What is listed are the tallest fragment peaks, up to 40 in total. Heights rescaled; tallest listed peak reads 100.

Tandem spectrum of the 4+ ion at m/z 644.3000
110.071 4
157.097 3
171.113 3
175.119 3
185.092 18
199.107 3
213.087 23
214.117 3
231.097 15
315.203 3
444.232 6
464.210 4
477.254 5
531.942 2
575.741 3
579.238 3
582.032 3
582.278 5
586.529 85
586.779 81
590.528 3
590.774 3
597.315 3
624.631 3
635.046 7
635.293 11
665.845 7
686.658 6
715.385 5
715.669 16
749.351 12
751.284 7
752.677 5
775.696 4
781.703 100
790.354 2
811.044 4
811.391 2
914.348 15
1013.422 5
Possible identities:
#1 [+43.0058]-TSPTSGEGARPGGIIHVYGDDSSDR: almost certain
Modifications: carbamylation on the N-terminus; Calculated mass: 2573.1742 Da; Protein: C-Jun-amino-terminal kinase-interacting protein 3 (MAPK8IP3, Q9UPT6); Protein positions: 1190-1214
Identified fragments: 175.119: y1 +R | 464.210: y4 +SSD | 579.238: y5 +D | 751.284: y7 +GD | 914.348: y8 +Y | 1013.422: y9 +V | 575.741: y10 2+ +H | 624.631: y18 3+ | 686.658: y20 3+ +GE | 715.669: y21 3+ +S | 749.351: y22 3+ +T | 781.703: y23 3+ +P | 586.529: y23 4+ | 590.774: b13-H2O 2+ | 110.071: immonium H | 586.779: y23 4+ 13C

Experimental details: The specimen is from Homo sapiens. Enzyme used for proteolysis: trypsin. The peptide ions were fragmented by HCD.